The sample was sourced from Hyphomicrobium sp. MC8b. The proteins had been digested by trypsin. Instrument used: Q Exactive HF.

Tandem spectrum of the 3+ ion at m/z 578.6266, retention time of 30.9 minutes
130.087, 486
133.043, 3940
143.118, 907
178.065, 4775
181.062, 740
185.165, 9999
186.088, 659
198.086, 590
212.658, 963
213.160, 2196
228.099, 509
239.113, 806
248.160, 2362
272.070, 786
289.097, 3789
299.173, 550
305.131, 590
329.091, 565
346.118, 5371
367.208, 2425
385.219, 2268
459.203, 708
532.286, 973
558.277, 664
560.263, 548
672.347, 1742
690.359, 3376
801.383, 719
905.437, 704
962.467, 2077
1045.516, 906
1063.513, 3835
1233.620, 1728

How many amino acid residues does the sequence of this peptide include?
16 amino acid residues.

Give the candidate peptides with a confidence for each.
* VIC(cam)QGITGSQGTFHTK | very high

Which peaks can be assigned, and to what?
m/z 130.087: y1-NH3
m/z 133.043: immonium C(cam)
m/z 185.165: a2
m/z 186.088: QG internal
m/z 213.160: b2
m/z 239.113: HT internal
m/z 248.160: y2
m/z 289.097: C(cam)Q internal
m/z 299.173: QGI internal
m/z 346.118: C(cam)QG internal
m/z 367.208: y3-H2O
m/z 385.219: y3
m/z 459.203: IC(cam)QG internal
m/z 532.286: y4
m/z 672.347: y6-H2O
m/z 690.359: y6
m/z 801.383: y7-NH3
m/z 905.437: y8
m/z 962.467: y9
m/z 1045.516: y10-H2O
m/z 1063.513: y10
m/z 1233.620: y12

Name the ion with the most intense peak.
What appears at m/z 185.165 is a2, namely the first 2 residues (VI), charge 1+, minus CO.